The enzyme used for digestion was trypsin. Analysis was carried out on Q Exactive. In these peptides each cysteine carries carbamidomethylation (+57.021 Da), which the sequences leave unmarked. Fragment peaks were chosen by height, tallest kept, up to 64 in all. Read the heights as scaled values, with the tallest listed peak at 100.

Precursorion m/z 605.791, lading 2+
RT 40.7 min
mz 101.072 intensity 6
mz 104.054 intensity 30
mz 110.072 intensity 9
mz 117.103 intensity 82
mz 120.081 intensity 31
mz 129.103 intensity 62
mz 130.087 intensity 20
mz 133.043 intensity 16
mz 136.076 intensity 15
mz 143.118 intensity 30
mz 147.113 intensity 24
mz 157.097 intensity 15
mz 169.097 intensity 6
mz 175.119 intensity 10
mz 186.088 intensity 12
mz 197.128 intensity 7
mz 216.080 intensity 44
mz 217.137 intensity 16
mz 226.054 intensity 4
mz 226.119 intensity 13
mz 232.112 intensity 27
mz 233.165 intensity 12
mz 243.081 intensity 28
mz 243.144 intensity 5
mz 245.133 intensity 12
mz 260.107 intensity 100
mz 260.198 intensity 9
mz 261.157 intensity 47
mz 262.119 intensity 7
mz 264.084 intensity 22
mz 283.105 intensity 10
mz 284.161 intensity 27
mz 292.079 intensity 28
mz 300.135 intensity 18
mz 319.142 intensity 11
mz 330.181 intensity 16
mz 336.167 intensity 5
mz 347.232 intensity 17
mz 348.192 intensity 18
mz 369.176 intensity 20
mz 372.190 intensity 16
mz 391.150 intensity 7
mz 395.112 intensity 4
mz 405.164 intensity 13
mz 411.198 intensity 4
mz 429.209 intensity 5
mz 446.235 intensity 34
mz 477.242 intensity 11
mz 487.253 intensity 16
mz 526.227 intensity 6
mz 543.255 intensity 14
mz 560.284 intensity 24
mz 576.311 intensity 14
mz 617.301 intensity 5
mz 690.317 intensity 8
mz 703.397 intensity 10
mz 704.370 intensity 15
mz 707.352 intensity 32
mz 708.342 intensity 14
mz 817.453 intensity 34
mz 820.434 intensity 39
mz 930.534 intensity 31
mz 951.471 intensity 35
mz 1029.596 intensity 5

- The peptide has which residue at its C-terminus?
  Lysine, K.

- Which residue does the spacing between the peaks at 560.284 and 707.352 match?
  The gap equals 147.068 and corresponds to phenylalanine (F), which has a residue mass of 147.068.

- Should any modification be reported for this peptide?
  No reportable modification.

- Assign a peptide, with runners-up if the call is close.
  VCMLFNGQNK
Conf.: 99%

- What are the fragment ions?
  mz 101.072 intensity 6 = imm. Q
mz 104.054 intensity 30 = imm. M
mz 110.072 intensity 9 = n/a
mz 117.103 intensity 82 = n/a
mz 120.081 intensity 31 = imm. F
mz 129.103 intensity 62 = y1-H2O
mz 130.087 intensity 20 = y1-NH3
mz 133.043 intensity 16 = imm. C(cam)
mz 136.076 intensity 15 = n/a
mz 143.118 intensity 30 = n/a
mz 147.113 intensity 24 = y1
mz 157.097 intensity 15 = n/a
mz 169.097 intensity 6 = n/a
mz 175.119 intensity 10 = n/a
mz 186.088 intensity 12 = n/a
mz 197.128 intensity 7 = n/a
mz 216.080 intensity 44 = n/a
mz 217.137 intensity 16 = n/a
mz 226.054 intensity 4 = n/a
mz 226.119 intensity 13 = n/a
mz 232.112 intensity 27 = a2
mz 233.165 intensity 12 = n/a
mz 243.081 intensity 28 = n/a
mz 243.144 intensity 5 = y2-H2O
mz 245.133 intensity 12 = n/a
mz 260.107 intensity 100 = b2
mz 260.198 intensity 9 = n/a
mz 261.157 intensity 47 = y2
mz 262.119 intensity 7 = n/a
mz 264.084 intensity 22 = n/a
mz 283.105 intensity 10 = n/a
mz 284.161 intensity 27 = n/a
mz 292.079 intensity 28 = n/a
mz 300.135 intensity 18 = n/a
mz 319.142 intensity 11 = FNG internal
mz 330.181 intensity 16 = n/a
mz 336.167 intensity 5 = n/a
mz 347.232 intensity 17 = n/a
mz 348.192 intensity 18 = n/a
mz 369.176 intensity 20 = n/a
mz 372.190 intensity 16 = y3-NH3
mz 391.150 intensity 7 = b3
mz 395.112 intensity 4 = n/a
mz 405.164 intensity 13 = CML internal
mz 411.198 intensity 4 = n/a
mz 429.209 intensity 5 = y4-NH3
mz 446.235 intensity 34 = y4
mz 477.242 intensity 11 = n/a
mz 487.253 intensity 16 = n/a
mz 526.227 intensity 6 = n/a
mz 543.255 intensity 14 = y5-NH3
mz 560.284 intensity 24 = y5
mz 576.311 intensity 14 = n/a
mz 617.301 intensity 5 = n/a
mz 690.317 intensity 8 = y6-NH3
mz 703.397 intensity 10 = n/a
mz 704.370 intensity 15 = n/a
mz 707.352 intensity 32 = y6
mz 708.342 intensity 14 = n/a
mz 817.453 intensity 34 = n/a
mz 820.434 intensity 39 = y7
mz 930.534 intensity 31 = n/a
mz 951.471 intensity 35 = y8
mz 1029.596 intensity 5 = n/a

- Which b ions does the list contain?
  b2 and b3.

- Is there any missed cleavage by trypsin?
  Zero missed sites.

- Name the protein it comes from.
  Uncharacterized protein (TPHV1_90081, A0A0B7H0P4, Treponema phagedenis), residues 71 to 80.

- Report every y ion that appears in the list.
  y1, y2, y4, y5, y6, y7 and y8.